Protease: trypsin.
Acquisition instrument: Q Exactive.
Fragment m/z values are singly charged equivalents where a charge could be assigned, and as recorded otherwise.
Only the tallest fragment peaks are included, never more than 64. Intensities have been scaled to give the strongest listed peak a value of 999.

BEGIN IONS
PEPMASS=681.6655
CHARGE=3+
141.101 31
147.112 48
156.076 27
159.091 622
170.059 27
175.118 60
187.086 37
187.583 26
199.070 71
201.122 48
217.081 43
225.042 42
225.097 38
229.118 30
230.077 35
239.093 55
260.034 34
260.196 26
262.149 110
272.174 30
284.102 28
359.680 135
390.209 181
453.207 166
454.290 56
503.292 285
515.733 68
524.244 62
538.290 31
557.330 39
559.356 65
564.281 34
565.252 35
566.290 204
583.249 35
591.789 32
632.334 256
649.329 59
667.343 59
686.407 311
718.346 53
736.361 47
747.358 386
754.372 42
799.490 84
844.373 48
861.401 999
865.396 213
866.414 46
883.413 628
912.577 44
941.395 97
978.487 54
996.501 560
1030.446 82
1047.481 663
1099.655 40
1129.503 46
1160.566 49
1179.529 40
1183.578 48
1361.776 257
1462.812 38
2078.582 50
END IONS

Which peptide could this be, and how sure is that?
#1 HSIDITSELWNDELQSR (prob. 99%)

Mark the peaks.
159.091,Imm-W
175.118,y1
199.070,SE-H2O internal
201.122,SI internal
217.081,SE internal
225.097,b2
229.118,ID internal
230.077,ND internal
262.149,y2
390.209,y3
453.207,b4
503.292,y4
515.733,y8-NH3++
524.244,y8++
566.290,b5
591.789,b10++
632.334,y5
649.329,b6-H2O
667.343,b6
736.361,b7-H2O
747.358,y6
754.372,b7
844.373,y7-NH3
861.401,y7
865.396,b8-H2O
883.413,b8
978.487,b9-H2O
996.501,b9
1030.446,y8-NH3
1047.481,y8
1160.566,y9

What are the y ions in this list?
y1, y2, y3, y4, y5, y6, y7, y8 and y9.